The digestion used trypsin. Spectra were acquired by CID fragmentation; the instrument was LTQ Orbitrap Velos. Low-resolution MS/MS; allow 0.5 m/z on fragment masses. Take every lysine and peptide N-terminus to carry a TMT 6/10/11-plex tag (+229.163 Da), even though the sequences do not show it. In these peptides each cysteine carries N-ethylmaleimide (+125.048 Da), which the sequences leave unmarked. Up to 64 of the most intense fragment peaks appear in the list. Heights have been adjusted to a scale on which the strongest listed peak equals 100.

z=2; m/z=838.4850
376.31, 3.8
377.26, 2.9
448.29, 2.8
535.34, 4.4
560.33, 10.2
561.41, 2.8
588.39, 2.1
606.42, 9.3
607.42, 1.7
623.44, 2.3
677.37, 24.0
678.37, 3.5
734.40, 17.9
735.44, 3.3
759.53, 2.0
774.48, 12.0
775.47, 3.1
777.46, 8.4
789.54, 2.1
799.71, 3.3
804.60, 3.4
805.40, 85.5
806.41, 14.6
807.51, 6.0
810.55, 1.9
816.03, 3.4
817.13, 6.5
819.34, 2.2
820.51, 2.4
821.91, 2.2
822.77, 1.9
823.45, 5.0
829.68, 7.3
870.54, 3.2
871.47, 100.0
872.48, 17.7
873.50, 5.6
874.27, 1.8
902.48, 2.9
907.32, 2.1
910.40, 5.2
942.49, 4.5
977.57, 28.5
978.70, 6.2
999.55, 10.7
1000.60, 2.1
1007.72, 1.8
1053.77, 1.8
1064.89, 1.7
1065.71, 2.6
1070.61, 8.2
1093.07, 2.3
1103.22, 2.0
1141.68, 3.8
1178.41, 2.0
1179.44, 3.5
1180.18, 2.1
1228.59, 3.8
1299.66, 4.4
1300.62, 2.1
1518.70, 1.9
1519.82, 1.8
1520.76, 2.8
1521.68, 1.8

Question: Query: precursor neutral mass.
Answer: The neutral mass is 1674.955 Da, from (m/z − 1.00728) × 2.

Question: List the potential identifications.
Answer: FASAAGAPPPGFK
ID confidence: very high

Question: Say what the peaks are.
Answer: y1 (376.31); b1 (377.26); b2 (448.29); b3 (535.34); b4-H2O (588.39); b4 (606.42); b4 iso1 (607.42); y4 or b5 (677.37); b6 (734.40); b6 iso1 (735.44); y5 (774.48); y5 iso1 (775.47); a7 (777.46); b7 (805.40); b7 iso1 (806.41); y6 (871.47); y6 iso1 (872.48); b8 (902.48); y7 (942.49); y8 or b9 (999.55); y9 (1070.61); y10 (1141.68); y11 (1228.59); y12 (1299.66)

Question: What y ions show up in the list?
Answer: y1, y5, y6, y7, y9, y10, y11 and y12.

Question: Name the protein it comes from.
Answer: Store-operated calcium entry-associated regulatory factor (Saraf, Q8R3Q0), residues 212 to 224.